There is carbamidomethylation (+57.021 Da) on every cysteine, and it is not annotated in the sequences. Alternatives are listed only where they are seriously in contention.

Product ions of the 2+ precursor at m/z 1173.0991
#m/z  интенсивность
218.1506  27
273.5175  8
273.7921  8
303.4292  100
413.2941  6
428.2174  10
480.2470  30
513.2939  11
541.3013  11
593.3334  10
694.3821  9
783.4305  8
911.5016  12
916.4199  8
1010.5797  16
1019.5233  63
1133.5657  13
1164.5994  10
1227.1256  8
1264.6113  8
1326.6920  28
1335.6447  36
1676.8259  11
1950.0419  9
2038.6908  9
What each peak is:
ion	m/z
y2	218.1506
y4	480.2470
y5	593.3334
y6	694.3821
y9	1019.5233
y10	1133.5657
y11	1264.6113
y12	1335.6447
y15	1676.8259
b6	541.3013
b9	911.5016
b13	1326.6920
prec-NH3++	1164.5994
Sequence: LIGDAAKNQVAMNPNNTIFDAK
Probability: 99%
Could also be: none close
Formula: C101H165N29O33S | Error: -0.4 ppm | Matched intensity: 57% | Cleavages seen: 11 of 21 | Protein's organism: Drosophila virilis | Observed mass: 2344.184 Da

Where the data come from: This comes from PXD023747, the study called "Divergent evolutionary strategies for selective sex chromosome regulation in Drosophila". Source species: Drosophila virilis. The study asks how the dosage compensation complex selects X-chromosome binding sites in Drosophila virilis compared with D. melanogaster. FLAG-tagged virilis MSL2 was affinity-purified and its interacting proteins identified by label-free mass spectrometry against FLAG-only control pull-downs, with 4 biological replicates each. FLAG pull-down; on-bead trypsin digestion, reduction, alkylation, desalting; Ultimate 3000 nanoLC, 15 cm ReproSil C18-AQ column, 50-min acetonitrile gradient; Q Exactive HF, data-dependent top-10 acquisition, label-free. The sample: treatment: FLAG pull-down of MSL2vir-FLAG; extract: anti-FLAG affinity purification, on-bead tryptic digest. The enzyme used for digestion was trypsin. These are HCD spectra acquired on Q Exactive HF.